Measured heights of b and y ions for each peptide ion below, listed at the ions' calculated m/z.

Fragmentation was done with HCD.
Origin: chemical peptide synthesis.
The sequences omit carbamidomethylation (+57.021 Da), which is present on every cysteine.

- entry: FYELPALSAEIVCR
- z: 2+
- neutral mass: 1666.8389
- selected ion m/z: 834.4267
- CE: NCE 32
Peak	Peak m/z	I(rel)	Ion
1	175.1190	20	y1
2	311.1390	460	b2
3	335.1496	30	y2
4	434.2180	30	y3
5	440.1816	400	b3
6	547.3021	50	y4
7	553.2657	30	b4
8	558.2975	80	y10++
9	614.8395	20	y11++
10	676.3447	40	y5
11	721.3555	10	b6
12	747.3818	60	y6
13	834.4138	210	y7
14	947.4979	90	y8
15	1018.5350	70	y9
16	1115.5878	999	y10
17	1228.6719	60	y11
18	1357.7144	60	y12

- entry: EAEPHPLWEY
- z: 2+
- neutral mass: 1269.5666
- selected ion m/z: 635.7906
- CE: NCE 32
Peak	Peak m/z	I(rel)	Ion
1	182.0812	999	y1
2	201.0870	130	b2
3	311.1237	80	y2
4	330.1296	30	b3
5	497.2031	60	y3
6	564.2413	180	b5
7	661.2940	30	b6
8	707.3399	160	y5
9	774.3781	160	b7
10	844.3988	50	y6
11	941.4516	150	y7
12	960.4574	230	b8
13	1070.4941	40	y8
14	1089.5000	230	b9

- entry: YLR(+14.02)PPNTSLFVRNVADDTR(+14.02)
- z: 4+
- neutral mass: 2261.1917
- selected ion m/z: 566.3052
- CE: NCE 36
Peak	Peak m/z	I(rel)	Ion
1	189.1346	100	y1
2	277.1547	30	b2
3	290.1823	999	y2
4	378.2136	30	b6++
5	405.2092	70	y3
6	447.2714	70	b3
7	520.2361	60	y4
8	530.2807	30	y9++
9	591.2733	70	y5
10	603.8149	230	y10++
11	660.3569	150	y11++
12	662.6887	200	y17+++
13	690.3417	30	y6
14	700.3834	160	y18+++
15	703.8730	200	y12++
16	754.3968	70	y13++
17	755.4199	140	b6
18	786.9359	20	b13++
19	804.3846	20	y7
20	929.5021	20	b16++

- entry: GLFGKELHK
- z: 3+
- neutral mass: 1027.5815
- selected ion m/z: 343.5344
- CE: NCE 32
Peak	Peak m/z	I(rel)	Ion
1	147.1128	599	y1
2	171.1128	300	b2
3	284.1717	819	y2
4	327.7003	190	y5++
5	356.2110	539	y6++
6	397.2558	330	y3
7	429.7452	450	y7++
8	526.2984	619	y4
9	654.3933	210	y5
10	711.4148	999	y6

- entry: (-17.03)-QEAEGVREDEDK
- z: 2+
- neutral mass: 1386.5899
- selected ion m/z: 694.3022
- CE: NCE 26
Peak	Peak m/z	I(rel)	Ion
1	147.1128	599	y1
2	262.1397	999	y2
3	312.1190	190	b3
4	391.1823	470	y3
5	474.2251	609	y8++
6	498.1831	140	b5
7	506.2093	80	y4
8	538.7463	200	y9++
9	574.2650	380	y10++
10	597.2515	80	b6
11	753.3526	160	b7
12	791.3530	220	y6
13	882.3952	120	b8
14	947.4429	300	y8
15	997.4221	929	b9
16	1126.4647	869	b10
17	1241.4917	939	b11

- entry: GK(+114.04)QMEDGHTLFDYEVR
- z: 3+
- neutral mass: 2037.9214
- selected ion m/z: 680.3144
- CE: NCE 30
Peak	Peak m/z	I(rel)	Ion
1	175.1190	170	y1
2	274.1874	500	y2
3	300.1666	589	b2
4	403.2299	70	y3
5	428.2252	340	b3
6	499.2114	140	b8++
7	549.7353	130	b9++
8	559.2657	70	b4
9	566.2933	619	y4
10	590.2933	130	y9++
11	606.2773	70	b10++
12	618.8040	180	y10++
13	676.3175	240	y11++
14	681.3203	410	y5
15	688.3083	40	b5
16	737.3250	30	b12++
17	740.8388	320	y12++
18	803.3352	80	b6
19	806.3590	979	y13++
20	828.3887	859	y6
21	860.3567	30	b7
22	870.3883	999	y14++
23	883.3779	50	b14++
24	941.4727	589	y7
25	997.4156	30	b8
26	1042.5204	629	y8
27	1179.5793	50	y9
28	1236.6007	70	y10
29	1351.6277	50	y11
30	1480.6703	40	y12